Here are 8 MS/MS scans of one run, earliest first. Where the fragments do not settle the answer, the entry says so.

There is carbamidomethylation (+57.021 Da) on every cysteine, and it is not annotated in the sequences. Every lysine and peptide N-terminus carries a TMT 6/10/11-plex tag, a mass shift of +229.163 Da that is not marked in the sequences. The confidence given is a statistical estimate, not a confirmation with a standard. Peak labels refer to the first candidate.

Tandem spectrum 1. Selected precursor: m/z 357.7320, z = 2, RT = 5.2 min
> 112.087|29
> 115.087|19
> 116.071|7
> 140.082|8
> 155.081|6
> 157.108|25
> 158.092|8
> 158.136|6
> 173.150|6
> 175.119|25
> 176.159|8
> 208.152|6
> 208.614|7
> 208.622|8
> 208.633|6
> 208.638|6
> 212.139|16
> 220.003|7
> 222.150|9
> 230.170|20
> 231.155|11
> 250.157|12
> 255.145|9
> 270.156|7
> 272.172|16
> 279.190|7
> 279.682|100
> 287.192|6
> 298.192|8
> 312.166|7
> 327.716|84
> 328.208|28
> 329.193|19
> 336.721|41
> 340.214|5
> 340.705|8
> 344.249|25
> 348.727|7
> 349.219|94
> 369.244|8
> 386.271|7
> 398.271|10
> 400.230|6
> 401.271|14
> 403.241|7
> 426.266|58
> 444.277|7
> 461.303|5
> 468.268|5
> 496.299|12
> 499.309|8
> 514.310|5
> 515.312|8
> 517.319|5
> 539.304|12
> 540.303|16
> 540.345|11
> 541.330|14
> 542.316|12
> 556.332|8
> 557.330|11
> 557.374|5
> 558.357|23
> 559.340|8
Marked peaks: none
Candidate sequences: no confident match

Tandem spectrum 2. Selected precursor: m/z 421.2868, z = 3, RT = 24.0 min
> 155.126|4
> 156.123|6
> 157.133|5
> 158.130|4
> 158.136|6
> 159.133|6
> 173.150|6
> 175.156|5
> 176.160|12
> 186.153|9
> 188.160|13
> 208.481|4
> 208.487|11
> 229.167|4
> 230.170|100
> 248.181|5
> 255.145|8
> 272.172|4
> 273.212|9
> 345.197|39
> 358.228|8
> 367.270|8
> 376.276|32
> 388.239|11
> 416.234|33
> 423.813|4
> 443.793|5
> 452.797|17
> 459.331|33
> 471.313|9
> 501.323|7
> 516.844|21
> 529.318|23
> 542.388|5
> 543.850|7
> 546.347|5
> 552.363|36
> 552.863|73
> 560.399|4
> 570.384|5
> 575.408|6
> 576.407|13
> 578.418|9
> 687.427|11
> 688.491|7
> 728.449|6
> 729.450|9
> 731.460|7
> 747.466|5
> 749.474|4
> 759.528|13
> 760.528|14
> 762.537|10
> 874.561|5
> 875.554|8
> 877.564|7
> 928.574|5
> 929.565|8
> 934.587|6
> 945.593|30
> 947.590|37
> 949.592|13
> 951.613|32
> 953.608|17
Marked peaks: none
Candidate sequences: no peptide assigned

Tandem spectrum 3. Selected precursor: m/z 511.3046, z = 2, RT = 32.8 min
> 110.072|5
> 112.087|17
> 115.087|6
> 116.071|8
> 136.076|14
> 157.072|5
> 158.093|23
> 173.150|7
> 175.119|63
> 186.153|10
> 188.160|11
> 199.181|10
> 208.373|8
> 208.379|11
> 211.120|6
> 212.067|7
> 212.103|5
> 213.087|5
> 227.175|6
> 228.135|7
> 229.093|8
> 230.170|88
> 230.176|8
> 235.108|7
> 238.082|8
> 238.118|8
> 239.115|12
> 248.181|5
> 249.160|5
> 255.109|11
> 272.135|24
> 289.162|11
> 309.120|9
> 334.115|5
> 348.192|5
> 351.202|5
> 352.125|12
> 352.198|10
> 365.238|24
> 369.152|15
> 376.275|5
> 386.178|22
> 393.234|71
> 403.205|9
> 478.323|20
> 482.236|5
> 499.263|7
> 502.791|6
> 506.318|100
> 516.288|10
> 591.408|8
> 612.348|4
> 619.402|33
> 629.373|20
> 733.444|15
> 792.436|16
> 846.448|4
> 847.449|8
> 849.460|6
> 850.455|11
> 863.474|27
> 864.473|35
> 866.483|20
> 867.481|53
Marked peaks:
- y1 +R, 175.119
- y2 +N, 289.162
- y4 +GG, 403.205
- y5 +L, 516.288
- y6 +L, 629.373
- b1 +Y, 393.234
- b2 +L, 506.318
- b3 +L, 619.402
- b5 +GG, 733.444
- y1-NH3, 158.093
- y2-NH3, 272.135
- y4-NH3, 386.178
- y5-NH3, 499.263
- y6-NH3, 612.348
- a1, 365.238
- a2, 478.323
- a3, 591.408
- precursor-NH3²⁺, 502.791
- internal LL-CO, 199.181
- internal LL, 227.175
- internal LGG, 228.135
- internal GGN, 229.093
- immonium R-NH3, 112.087
- immonium Y, 136.076
- tag ion, 230.170
Candidate sequences:
1) YLLGGNR	20%
2) LYLGGNR	10%
3) something unlisted	70%

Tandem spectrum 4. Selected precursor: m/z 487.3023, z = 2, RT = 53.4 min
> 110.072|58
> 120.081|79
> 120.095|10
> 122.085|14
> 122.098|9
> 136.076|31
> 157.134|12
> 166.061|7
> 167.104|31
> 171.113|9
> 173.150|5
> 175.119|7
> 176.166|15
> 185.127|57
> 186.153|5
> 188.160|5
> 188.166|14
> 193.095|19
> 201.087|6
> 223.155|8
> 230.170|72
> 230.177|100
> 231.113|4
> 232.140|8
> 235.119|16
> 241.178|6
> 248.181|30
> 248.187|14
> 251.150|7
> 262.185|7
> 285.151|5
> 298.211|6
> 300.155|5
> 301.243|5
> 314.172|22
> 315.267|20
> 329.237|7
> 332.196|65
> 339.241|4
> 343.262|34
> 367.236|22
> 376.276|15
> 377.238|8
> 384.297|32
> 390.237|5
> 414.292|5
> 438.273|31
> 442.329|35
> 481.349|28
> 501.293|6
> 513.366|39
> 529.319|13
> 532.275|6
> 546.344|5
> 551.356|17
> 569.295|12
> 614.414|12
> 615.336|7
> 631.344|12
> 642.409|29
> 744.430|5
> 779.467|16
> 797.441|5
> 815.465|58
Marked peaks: none
Candidate sequences: unknown

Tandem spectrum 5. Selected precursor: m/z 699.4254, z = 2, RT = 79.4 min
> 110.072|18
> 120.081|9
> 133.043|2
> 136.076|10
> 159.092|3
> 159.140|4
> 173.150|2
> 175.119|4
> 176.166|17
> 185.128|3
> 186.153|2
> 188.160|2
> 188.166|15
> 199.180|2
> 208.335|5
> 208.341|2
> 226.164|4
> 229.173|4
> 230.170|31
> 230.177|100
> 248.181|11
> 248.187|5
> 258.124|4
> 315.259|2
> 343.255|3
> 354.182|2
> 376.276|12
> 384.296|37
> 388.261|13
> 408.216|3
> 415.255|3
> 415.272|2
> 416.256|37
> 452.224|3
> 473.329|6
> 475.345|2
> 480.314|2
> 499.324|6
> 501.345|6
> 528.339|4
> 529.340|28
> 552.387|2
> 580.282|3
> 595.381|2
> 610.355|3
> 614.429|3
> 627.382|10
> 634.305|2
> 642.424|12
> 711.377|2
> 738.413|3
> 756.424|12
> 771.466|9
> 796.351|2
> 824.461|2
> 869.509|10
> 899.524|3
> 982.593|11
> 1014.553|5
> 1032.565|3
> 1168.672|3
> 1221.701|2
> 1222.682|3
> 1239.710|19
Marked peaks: none
Candidate sequences: no peptide assigned

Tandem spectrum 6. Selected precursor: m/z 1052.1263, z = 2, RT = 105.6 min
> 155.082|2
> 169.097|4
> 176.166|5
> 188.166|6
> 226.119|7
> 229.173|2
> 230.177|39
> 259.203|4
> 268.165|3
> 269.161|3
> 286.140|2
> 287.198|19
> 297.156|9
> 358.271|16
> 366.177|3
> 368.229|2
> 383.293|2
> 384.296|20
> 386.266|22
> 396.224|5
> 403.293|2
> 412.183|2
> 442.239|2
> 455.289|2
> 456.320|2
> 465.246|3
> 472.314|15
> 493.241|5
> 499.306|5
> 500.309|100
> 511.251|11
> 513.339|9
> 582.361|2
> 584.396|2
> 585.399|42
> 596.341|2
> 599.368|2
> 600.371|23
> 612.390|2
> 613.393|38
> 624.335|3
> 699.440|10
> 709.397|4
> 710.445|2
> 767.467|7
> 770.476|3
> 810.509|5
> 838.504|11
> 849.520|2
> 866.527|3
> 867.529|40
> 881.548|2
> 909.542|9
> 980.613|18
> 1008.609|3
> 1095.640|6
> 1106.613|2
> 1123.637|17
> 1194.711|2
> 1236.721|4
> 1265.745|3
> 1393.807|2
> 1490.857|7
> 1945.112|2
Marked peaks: none
Candidate sequences: unassigned

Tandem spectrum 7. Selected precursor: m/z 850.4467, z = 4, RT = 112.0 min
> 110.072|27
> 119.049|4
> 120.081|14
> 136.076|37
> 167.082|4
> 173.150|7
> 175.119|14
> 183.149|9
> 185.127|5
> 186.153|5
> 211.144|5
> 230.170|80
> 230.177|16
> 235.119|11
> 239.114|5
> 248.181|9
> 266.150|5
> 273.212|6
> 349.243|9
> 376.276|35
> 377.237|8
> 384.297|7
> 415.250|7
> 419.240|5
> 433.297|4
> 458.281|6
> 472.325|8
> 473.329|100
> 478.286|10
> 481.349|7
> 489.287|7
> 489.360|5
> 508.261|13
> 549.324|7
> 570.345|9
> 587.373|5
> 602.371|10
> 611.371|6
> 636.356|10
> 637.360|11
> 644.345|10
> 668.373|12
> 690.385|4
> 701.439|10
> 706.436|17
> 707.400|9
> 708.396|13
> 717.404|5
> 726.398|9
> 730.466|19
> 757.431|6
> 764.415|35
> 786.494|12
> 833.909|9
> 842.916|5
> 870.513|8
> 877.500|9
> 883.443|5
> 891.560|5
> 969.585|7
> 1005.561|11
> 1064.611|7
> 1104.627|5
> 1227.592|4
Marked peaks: none
Candidate sequences: unknown

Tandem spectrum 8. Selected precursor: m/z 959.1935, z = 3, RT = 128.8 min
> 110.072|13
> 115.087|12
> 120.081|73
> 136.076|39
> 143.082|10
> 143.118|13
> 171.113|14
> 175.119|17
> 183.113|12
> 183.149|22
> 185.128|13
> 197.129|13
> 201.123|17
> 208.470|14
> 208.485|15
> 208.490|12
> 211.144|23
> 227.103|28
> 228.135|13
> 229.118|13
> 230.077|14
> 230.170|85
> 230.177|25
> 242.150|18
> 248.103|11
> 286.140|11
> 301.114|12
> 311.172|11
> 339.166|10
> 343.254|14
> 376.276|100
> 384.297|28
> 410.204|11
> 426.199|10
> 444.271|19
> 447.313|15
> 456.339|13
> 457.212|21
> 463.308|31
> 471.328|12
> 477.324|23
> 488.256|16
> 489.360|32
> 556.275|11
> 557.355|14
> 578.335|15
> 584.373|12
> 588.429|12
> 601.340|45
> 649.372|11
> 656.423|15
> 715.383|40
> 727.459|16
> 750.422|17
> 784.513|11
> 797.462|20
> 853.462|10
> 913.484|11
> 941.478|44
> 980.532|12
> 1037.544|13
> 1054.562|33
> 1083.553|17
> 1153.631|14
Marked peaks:
- y1 +K, 376.276
- y2 +T, 477.324
- y5 +NFD, 853.462
- b2 +EE, 488.256
- b3 +I, 601.340
- b5 +PV, 797.462
- b8 +NDG, 1083.553
- internal DGI, 286.140
- internal PVN, 311.172
- internal PVND, 426.199
- immonium F, 120.081
- tag ion, 230.170
Candidate sequences:
1) EEIPVNDGIELLQMVLNFDTK	65%
2) something unlisted	35%

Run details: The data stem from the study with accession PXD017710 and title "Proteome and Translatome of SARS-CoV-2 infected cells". Sample origin: Homo sapiens. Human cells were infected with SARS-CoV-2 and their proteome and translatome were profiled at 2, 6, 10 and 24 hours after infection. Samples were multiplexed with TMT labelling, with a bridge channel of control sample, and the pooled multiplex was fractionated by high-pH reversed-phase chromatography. Experimental condition: run type: fraction series; material: cells; fraction: 5. Digestion: trypsin. Acquisition: HCD on Q Exactive HF.